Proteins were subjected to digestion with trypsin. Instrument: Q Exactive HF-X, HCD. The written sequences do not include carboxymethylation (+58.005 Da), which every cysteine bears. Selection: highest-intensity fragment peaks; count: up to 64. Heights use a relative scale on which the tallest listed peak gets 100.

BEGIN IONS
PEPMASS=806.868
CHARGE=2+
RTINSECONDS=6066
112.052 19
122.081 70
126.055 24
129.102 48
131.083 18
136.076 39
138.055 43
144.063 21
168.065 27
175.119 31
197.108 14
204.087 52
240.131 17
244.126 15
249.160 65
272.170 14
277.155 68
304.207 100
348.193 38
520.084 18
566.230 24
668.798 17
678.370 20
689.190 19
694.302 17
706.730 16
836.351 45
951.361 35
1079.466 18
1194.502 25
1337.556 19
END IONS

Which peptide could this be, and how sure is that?
YLAADKDGNVTCER
Est. probability: 99%
Runners-up: none in contention

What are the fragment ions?
175.119: y1 | 566.230: y4 | 836.351: y7 | 1079.466: y9 | 1194.502: y10 | 668.798: y12++ | 277.155: b2 | 348.193: b3 | 249.160: a2 | 136.076: Y immonium

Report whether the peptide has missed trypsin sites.
It contains 1, located after K6.

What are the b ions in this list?
b2 and b3.

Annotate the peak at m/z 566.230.
m/z 566.230: y4, the last 4 residues (TCER), charge 1+.